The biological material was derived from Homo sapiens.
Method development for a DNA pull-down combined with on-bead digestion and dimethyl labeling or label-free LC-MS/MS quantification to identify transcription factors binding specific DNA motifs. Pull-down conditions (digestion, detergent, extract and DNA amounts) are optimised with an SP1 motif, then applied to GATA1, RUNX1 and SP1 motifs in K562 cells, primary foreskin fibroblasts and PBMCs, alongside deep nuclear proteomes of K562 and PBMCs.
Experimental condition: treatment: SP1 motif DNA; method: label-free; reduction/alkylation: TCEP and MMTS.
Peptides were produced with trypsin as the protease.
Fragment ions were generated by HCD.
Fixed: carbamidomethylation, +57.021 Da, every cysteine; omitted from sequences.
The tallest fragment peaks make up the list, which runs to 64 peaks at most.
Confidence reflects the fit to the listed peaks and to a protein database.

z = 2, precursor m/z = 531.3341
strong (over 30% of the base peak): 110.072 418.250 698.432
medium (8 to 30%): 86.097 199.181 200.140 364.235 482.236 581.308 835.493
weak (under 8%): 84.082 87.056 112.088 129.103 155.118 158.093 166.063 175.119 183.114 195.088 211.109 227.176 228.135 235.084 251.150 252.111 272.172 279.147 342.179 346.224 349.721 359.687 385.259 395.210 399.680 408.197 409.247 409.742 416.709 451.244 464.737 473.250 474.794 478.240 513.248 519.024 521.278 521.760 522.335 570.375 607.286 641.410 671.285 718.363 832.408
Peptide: IIHGAGKLPR
Confidence in the match: secure, 99%
Modifications: none; Monoisotopic mass: 1060.6505 Da; Species: Homo sapiens; Measured neutral mass: 1060.654 Da
Labelled peaks: 84.082 (immonium K-NH3), 86.097 (immonium L/I), 110.072 (immonium H), 112.088 (immonium R-NH3), 158.093 (y1-NH3), 175.119 (y1), 195.088 (internal HG), 199.181 (a2), 227.176 (b2), 251.150 (internal IH), 272.172 (y2), 346.224 (b3-H2O), 349.721 (y7²⁺), 364.235 (b3), 385.259 (y3), 418.250 (y8²⁺), 474.794 (y9²⁺), 522.335 (parent-H2O²⁺), 570.375 (y5), 641.410 (y6), 698.432 (y7), 835.493 (y8)